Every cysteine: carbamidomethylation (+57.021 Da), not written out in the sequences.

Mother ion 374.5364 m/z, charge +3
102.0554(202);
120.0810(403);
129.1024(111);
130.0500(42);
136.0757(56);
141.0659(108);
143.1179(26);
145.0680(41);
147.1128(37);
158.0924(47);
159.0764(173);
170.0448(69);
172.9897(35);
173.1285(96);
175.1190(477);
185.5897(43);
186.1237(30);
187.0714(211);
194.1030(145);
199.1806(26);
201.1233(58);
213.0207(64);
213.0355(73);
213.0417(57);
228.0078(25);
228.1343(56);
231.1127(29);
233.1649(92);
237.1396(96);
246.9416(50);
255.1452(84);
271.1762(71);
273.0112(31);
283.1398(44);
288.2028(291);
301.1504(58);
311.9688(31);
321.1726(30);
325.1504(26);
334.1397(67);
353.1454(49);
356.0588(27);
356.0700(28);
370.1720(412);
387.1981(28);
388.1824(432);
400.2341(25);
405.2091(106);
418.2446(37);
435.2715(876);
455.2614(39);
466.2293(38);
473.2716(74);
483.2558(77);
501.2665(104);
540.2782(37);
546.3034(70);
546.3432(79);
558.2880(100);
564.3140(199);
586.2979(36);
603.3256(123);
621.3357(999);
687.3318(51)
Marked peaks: 175.1190 = y1 | 288.2028 = y2 | 435.2715 = y3 | 564.3140 = y4 | 621.3357 = y5 | 186.1237 = b2 | 301.1504 = b3 | 388.1824 = b4 | 501.2665 = b5 | 558.2880 = b6 | 687.3318 = b7 | 158.0924 = y1-NH3 | 271.1762 = y2-NH3 | 418.2446 = y3-NH3 | 546.3034 = y4-H2O | 603.3256 = y5-H2O | 283.1398 = b3-H2O | 370.1720 = b4-H2O | 185.5897 = b4-H2O^2+ | 483.2558 = b5-H2O | 540.2782 = b6-H2O | 473.2716 = a5 | 159.0764 = int GE-CO | 173.1285 = int SI-CO | 187.0714 = int GE | 201.1233 = int SI | 334.1397 = int GEF | 102.0554 = imm(E) | 120.0810 = imm(F)
Top candidate: KGDSIGEFLR
Match confidence: firm, 99%
Mods: none | Backbone bonds with an ion: 8 of 9 | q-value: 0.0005 | From protein: Protein XAP5 CIRCADIAN TIMEKEEPER (LOC104247420, A0A1U7YSC9) | Observed mass: 1120.587 Da | Residues whose order the peaks leave open: K1-G2

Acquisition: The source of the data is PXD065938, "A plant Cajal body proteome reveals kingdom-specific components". The sample analysed here came from Nicotiana benthamiana. Conditions of this sample: material: leaf; extract: streptavidin-enriched biotinylated proteins; treatment: biotin labelling; method: Q Exactive HF, top7; pooled peak list. Proteins were cut into peptides with trypsin. Where isotope peaks gave a fragment's charge, it was converted to its singly charged m/z.